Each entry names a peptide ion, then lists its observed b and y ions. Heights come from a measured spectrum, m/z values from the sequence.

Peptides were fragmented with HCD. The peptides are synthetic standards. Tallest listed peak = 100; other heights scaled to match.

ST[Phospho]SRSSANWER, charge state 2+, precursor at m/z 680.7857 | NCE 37
(175.1190, 100)(y1) (304.1616, 9)(y2) (490.2408, 13)(y3) (503.2467, 7)(y8^2+) (546.7627, 55)(y9^2+)
(604.2838, 18)(y4) (675.3209, 20)(y5) (762.3529, 35)(y6) (849.3849, 84)(y7)

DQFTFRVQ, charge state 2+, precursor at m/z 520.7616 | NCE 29
(147.0764, 7)(y1) (244.0928, 93)(b2) (246.1448, 2)(y2) (391.1612, 9)(b3) (398.1928, 5)(b6^2+)
(399.2189, 1)(y6^2+) (402.2459, 9)(y3) (492.2089, 2)(b4) (549.3143, 25)(y4) (650.3621, 60)(y5)
(795.3784, 5)(b6) (797.4304, 100)(y6) (894.4468, 5)(b7)

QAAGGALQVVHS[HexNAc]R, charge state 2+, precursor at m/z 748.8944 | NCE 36
(175.1190, 73)(y1) (200.1030, 84)(b2) (271.1401, 68)(b3) (456.2201, 17)(b6) (465.2303, 14)(y2)
(602.2892, 45)(y3) (701.3577, 51)(y4) (800.4261, 47)(y5) (928.4847, 94)(y6) (1041.5687, 64)(y7)
(1169.6273, 28)(y9) (1226.6488, 84)(y10) (1297.6859, 100)(y11) (1368.7230, 15)(y12)

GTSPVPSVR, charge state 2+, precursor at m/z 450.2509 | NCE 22
(159.0764, 9)(b2) (175.1190, 3)(y1) (229.6397, 3)(y4^2+) (246.1084, 4)(b3) (279.1739, 4)(y5^2+)
(327.7003, 90)(y6^2+) (361.2194, 3)(y3) (371.2163, 100)(y7^2+) (442.2296, 6)(b5) (458.2722, 80)(y4)
(557.3406, 10)(y5) (654.3933, 67)(y6) (741.4254, 23)(y7)

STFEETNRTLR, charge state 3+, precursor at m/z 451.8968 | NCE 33
(175.1190, 16)(y1) (189.0870, 9)(b2) (288.2030, 2)(y2) (330.2010, 1)(y5^2+) (380.7249, 12)(y6^2+)
(389.2507, 4)(y3) (445.2462, 27)(y7^2+) (509.7674, 49)(y8^2+) (583.3016, 100)(y9^2+) (633.8255, 9)(y10^2+)
(659.3947, 5)(y5)

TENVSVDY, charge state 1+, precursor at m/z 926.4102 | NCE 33
(182.0812, 2)(y1) (231.0975, 62)(b2) (297.1081, 16)(y2) (345.1405, 100)(b3) (444.2089, 22)(b4)
(531.2409, 9)(b5) (630.3093, 3)(b6)

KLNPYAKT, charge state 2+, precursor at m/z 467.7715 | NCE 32
(120.0655, 69)(y1) (242.1863, 15)(b2) (248.1605, 50)(y2) (319.1976, 15)(y3) (356.2292, 42)(b3)
(579.3137, 81)(y5) (616.3453, 31)(b5) (687.3824, 100)(b6) (693.3566, 42)(y6) (806.4407, 31)(y7)

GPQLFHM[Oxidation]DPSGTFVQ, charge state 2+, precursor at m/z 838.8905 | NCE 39
(147.0764, 100)(y1) (155.0815, 30)(b2) (246.1448, 29)(y2) (283.1401, 65)(b3) (396.2242, 28)(b4)
(471.7105, 16)(b8^2+) (520.2369, 8)(b9^2+) (543.2925, 19)(b5) (563.7529, 10)(b10^2+) (592.2637, 9)(b11^2+)
(642.7875, 7)(b12^2+) (680.3515, 44)(b6) (827.3868, 17)(b7) (942.4138, 67)(b8) (1039.4666, 4)(b9)
(1126.4987, 9)(b10) (1183.5200, 12)(b11) (1284.5677, 12)(b12)

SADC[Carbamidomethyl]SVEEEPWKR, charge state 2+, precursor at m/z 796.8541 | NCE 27
(159.0764, 15)(b2) (175.1190, 31)(y1) (274.1034, 15)(b3) (303.2139, 8)(y2) (434.1340, 8)(b4)
(521.1660, 15)(b5) (580.2908, 8)(y9^2+) (586.3460, 77)(y4) (620.2344, 8)(b6) (660.3061, 69)(y10^2+)
(715.3886, 31)(y5) (717.8195, 77)(y11^2+) (749.2770, 8)(b7) (753.3381, 8)(y12^2+) (844.4312, 46)(y6)
(973.4738, 100)(y7) (1007.3622, 8)(b9) (1072.5422, 38)(y8) (1159.5742, 54)(y9) (1319.6049, 15)(y10)
(1434.6318, 8)(y11)

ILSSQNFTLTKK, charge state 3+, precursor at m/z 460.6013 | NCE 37
(147.1128, 53)(y1) (227.1754, 52)(b2) (275.2078, 64)(y2) (314.2074, 4)(b3) (376.2554, 80)(y3)
(489.3395, 71)(y4) (533.7982, 13)(y9^2+) (577.3142, 19)(y10^2+) (590.3872, 100)(y5) (737.4556, 61)(y6)
(851.4985, 82)(y7) (979.5571, 16)(y8) (1066.5891, 17)(y9) (1153.6212, 8)(y10)

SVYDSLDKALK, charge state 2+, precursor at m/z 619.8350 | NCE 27
(147.1128, 14)(y1) (187.1077, 37)(b2) (260.1969, 5)(y2) (331.2340, 3)(y3) (350.1711, 5)(b3)
(387.7396, 3)(y7^2+) (445.2531, 2)(y8^2+) (459.3289, 10)(y4) (465.1980, 5)(b4) (490.2402, 2)(b9^2+)
(526.7848, 100)(y9^2+) (574.3559, 7)(y5) (576.3190, 5)(y10^2+) (687.4399, 7)(y6) (774.4720, 26)(y7)
(780.3410, 3)(b7) (889.4989, 39)(y8) (908.4360, 3)(b8) (979.4731, 10)(b9) (1052.5623, 90)(y9)
(1092.5571, 14)(b10)

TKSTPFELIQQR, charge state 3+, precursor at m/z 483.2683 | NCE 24
(175.1190, 6)(y1) (216.1217, 4)(y3^2+) (230.1499, 6)(b2) (258.1448, 6)(b5^2+) (272.6637, 14)(y4^2+)
(303.1775, 19)(y2) (317.1819, 2)(b3) (329.2057, 13)(y5^2+) (331.6790, 4)(b6^2+) (393.7271, 1)(y6^2+)
(396.2003, 21)(b7^2+) (418.2296, 9)(b4) (431.2361, 100)(y3) (452.7424, 13)(b8^2+) (509.2844, 2)(b9^2+)
(515.2824, 7)(b5) (515.7877, 7)(y8^2+) (544.3202, 82)(y4) (657.4042, 53)(y5) (662.3508, 13)(b6)
(786.4468, 24)(y6) (791.3934, 44)(b7) (904.4775, 31)(b8) (933.5153, 2)(y7) (1017.5615, 3)(b9)

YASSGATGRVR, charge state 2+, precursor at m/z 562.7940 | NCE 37
(175.1190, 60)(y1) (235.1077, 100)(b2) (274.1874, 10)(y2) (294.6824, 4)(y5^2+) (322.1397, 21)(b3)
(358.7117, 17)(y7^2+) (402.2278, 21)(y8^2+) (409.1718, 3)(b4) (445.7438, 69)(y9^2+) (481.2623, 71)(y10^2+)
(487.3099, 10)(y4) (588.3576, 16)(y5) (659.3947, 11)(y6) (716.4162, 30)(y7) (803.4482, 26)(y8)
(851.4006, 19)(b9) (890.4802, 52)(y9) (950.4690, 11)(b10) (961.5174, 18)(y10)

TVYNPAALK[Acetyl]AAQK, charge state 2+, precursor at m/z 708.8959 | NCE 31
(147.1128, 5)(y1) (201.1234, 39)(b2) (275.1714, 2)(y2) (346.2085, 6)(y3) (364.1867, 9)(b3)
(417.2456, 13)(y4) (470.2847, 43)(y9^2+) (478.2296, 5)(b4) (527.3062, 1)(y10^2+) (587.3511, 18)(y5)
(700.4352, 19)(y6) (771.4723, 26)(y7) (842.5094, 14)(y8) (939.5622, 100)(y9) (1053.6051, 20)(y10)
(1216.6685, 20)(y11)